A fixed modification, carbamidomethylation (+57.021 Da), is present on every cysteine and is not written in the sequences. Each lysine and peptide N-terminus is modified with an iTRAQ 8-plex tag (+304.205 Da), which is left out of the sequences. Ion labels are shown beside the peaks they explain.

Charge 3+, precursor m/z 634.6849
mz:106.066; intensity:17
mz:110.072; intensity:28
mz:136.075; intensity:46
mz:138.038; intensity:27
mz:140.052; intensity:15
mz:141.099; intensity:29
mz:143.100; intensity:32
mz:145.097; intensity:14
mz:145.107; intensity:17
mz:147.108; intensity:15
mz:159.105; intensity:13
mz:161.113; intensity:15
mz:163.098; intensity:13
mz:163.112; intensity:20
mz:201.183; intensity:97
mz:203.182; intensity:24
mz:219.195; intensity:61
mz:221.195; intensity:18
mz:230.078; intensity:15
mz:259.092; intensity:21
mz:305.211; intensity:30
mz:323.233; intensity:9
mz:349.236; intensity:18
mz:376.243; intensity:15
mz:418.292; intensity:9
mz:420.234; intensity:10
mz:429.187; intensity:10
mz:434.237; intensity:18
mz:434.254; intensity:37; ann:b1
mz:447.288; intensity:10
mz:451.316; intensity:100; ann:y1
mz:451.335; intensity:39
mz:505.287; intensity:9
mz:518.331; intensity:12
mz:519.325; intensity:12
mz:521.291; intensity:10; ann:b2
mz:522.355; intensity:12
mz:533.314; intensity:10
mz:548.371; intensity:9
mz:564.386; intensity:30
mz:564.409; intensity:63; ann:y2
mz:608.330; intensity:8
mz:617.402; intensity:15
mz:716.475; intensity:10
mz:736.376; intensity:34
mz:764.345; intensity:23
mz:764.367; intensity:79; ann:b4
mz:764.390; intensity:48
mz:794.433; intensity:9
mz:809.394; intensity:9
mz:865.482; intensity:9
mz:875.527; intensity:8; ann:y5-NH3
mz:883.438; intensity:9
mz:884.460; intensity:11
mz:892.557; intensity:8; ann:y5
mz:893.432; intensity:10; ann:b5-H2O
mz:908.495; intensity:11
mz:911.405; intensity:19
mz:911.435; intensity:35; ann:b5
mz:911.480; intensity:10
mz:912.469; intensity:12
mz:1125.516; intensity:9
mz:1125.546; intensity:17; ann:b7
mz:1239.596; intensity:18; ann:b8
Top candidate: ESNEFVDNVLK (99%)
Modifications: only the fixed ones
Matched intensity: 27%
Backbone bonds with an ion: 9 of 10
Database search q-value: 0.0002
Precursor neutral mass: 1901.033 Da

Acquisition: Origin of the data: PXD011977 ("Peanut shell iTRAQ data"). The specimen is from Arachis hypogaea. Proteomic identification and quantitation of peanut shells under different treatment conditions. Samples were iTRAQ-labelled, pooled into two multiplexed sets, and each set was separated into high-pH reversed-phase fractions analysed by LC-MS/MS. Sample details: run type: fraction series; material: shell; extract: high-pH reversed-phase peptide fraction; itraq channels: mixed treatment conditions. Enzymatic digestion was performed using trypsin. The instrument used was TripleTOF 5600.